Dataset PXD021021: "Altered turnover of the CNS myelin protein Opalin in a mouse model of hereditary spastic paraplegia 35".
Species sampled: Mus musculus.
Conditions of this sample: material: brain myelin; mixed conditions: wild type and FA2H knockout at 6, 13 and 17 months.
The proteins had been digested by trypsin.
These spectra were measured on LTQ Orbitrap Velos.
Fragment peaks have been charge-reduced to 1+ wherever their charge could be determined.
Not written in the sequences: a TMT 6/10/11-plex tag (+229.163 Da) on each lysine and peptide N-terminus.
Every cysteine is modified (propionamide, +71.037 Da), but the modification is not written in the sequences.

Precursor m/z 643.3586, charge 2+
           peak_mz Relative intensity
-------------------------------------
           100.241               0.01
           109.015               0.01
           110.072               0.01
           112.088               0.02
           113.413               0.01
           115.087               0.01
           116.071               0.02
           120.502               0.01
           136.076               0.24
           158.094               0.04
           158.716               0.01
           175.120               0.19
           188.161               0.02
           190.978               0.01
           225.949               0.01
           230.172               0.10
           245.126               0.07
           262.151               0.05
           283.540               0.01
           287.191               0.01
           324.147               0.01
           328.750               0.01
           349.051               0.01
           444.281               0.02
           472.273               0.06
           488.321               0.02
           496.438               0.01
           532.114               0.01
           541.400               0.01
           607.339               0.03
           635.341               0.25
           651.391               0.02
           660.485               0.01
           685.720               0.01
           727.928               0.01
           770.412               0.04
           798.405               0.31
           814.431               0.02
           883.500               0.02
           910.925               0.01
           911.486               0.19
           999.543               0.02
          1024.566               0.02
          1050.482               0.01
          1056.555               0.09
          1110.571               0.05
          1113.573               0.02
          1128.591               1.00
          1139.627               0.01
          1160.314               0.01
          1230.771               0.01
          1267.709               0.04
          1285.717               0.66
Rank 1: GGGAYYLISR (0.99)
Elemental formula: C56[13C]4H93N14[15N]O16; Calculated monoisotopic mass: 1284.7029 Da; Intensity explained: 61%; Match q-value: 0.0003
Identified fragments: 112.088: immonium R-NH3, 136.076: immonium Y, 158.094: y1-NH3, 175.120: y1, 230.172: tag ion, 245.126: y2-NH3, 262.151: y2, 287.191: b1, 444.281: a4, 472.273: b4, 488.321: y4, 607.339: a5, 635.341: b5, 651.391: y5, 770.412: a6, 798.405: b6, 814.431: y6, 911.486: b7, 999.543: y9, 1024.566: b8, 1285.717: prec